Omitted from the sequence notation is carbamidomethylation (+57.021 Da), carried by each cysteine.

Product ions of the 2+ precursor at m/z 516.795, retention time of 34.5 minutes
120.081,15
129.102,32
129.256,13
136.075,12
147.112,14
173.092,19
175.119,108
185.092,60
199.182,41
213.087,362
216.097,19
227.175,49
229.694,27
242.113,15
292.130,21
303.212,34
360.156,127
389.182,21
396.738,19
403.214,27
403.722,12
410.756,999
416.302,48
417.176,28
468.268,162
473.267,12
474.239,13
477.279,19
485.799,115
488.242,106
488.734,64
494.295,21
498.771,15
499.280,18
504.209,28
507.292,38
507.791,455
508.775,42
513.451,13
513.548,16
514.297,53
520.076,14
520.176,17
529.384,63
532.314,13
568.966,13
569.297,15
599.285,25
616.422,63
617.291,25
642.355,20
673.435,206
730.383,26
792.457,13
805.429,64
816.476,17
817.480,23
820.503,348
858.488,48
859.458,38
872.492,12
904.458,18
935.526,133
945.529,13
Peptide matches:
1. PDFGSILKR (confident, 99%)
PTMs: none
Formula: C47H77N13O13
Calculated mass: 1031.5764 Da
Explained intensity: 76%
Interpreted peaks: 175.119 = y1, 303.212 = y2, 416.302 = y3, 529.384 = y4, 616.422 = y5, 673.435 = y6, 820.503 = y7, 410.756 = y7++, 935.526 = y8, 468.268 = y8++, 213.087 = b2, 360.156 = b3, 417.176 = b4, 504.209 = b5, 617.291 = b6, 730.383 = b7, 599.285 = b6-H2O, 185.092 = a2, 389.182 = a4, 507.791 = p-H2O++, 199.182 = internal IL-CO, 227.175 = internal IL, 292.130 = internal FGS, 120.081 = imm. F

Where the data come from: The sample: run type: standard. Ions fragmented via HCD. Origin: chemical peptide synthesis.